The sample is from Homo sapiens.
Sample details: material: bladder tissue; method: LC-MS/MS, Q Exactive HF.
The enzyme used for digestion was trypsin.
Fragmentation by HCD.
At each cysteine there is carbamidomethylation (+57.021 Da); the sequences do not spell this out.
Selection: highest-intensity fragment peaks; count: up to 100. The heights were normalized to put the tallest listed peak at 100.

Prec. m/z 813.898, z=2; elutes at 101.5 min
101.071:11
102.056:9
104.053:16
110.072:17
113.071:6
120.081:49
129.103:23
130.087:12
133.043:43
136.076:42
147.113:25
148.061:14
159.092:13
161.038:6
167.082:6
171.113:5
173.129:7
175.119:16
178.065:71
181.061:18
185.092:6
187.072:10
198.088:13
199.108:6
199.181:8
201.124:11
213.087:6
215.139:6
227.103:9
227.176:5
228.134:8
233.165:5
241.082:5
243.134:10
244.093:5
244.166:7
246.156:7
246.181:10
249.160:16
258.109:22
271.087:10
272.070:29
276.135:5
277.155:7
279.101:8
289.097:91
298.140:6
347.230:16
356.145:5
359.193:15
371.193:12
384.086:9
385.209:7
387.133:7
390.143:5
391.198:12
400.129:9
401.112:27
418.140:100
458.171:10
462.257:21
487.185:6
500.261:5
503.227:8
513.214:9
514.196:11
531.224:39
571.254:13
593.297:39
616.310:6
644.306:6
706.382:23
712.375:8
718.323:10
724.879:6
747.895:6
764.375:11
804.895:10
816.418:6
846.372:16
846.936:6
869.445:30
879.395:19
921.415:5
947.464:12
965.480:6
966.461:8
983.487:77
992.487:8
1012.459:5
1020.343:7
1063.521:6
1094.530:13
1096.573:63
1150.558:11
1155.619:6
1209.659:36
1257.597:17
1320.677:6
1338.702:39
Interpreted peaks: 101.07 imm(Q); 102.06 imm(E); 104.05 imm(M); 129.10 y1-H2O; 130.09 y1-NH3; 133.04 a1; 136.08 imm(Y); 147.11 y1; 173.13 internal-TV-CO; 199.18 internal-LL-CO; 201.12 internal-TV; 215.14 internal-EL-CO; 227.18 internal-LL; 228.13 internal-LN; 243.13 internal-EL; 246.18 y2; 249.16 internal-YI-CO; 258.11 internal-QE; 271.09 b2-H2O; 272.07 b2-NH3; 277.16 internal-YI; 289.10 b2; 347.23 y3; 371.19 internal-QEL; 390.14 a3; 391.20 internal-LNY; 400.13 b3-H2O; 401.11 b3-NH3; 418.14 b3; 462.26 y4; 503.23 a4; 513.21 b4-H2O; 514.20 b4-NH3; 531.22 b4; 593.30 y5; 616.31 a5; 644.31 b5; 706.38 y6; 724.88 y12-H2O++; 804.90 precursor-H2O++; 869.45 y7; 921.42 b7; 965.48 y8-H2O; 966.46 y8-NH3; 983.49 y8; 1096.57 y9; 1209.66 y10; 1320.68 y11-H2O; 1338.70 y11
Candidates, best first:
#1 CQELLNYIMDTVK (prob. 99%)
Modifications: only the fixed ones
Elemental formula: C70H115N17O23S2
Share of listed intensity explained: 65%
Backbone bonds with an ion: 11 of 12
From protein: Serine-protein kinase ATM (ATM, Q13315)
Protein positions: 117-129
Taxon: Homo sapiens
Neutral mass: 1625.781 Da
Order not fixed by the main ion series: C1-Q2